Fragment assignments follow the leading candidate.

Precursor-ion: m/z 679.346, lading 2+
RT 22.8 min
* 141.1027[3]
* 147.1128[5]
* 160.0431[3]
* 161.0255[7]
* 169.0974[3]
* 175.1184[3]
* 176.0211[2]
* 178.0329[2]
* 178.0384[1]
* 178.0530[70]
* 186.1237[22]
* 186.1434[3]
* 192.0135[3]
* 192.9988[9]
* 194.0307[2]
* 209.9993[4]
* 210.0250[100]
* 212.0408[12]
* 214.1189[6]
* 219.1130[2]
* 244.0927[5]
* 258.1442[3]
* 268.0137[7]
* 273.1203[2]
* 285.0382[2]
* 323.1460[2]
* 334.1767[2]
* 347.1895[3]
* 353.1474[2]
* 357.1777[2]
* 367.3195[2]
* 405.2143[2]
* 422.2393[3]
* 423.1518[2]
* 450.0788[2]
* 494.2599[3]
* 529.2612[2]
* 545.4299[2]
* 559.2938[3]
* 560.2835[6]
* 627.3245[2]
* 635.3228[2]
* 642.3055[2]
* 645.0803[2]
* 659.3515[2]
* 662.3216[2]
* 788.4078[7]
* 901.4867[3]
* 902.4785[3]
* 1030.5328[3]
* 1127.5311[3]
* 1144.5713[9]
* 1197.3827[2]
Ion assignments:
ion	m/z
y1+	147.1128
y3+	422.2393
y4+	559.2938
y6+	788.4078
y7+	901.4867
y8+	1030.5328
y9+	1144.5713
b2+	214.1189
y2-NH3+	258.1442
y3-NH3+	405.2143
a2+	186.1237
Interpretation: NVNEITQHFQK (0.99)
Mods: none
Chemical formula: C59H92N18O19
Theoretical neutral mass: 1356.6786 Da
Share of listed intensity explained: 19%
Backbone bonds with an ion: 7 of 10
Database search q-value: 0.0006
Residues the ladder does not order: N1-V2, T6-Q7, F9-Q10

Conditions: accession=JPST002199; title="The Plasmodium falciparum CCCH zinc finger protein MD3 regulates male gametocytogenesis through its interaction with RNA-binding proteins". The peptides come from proteins digested with trypsin. Peptide fragmentation: HCD.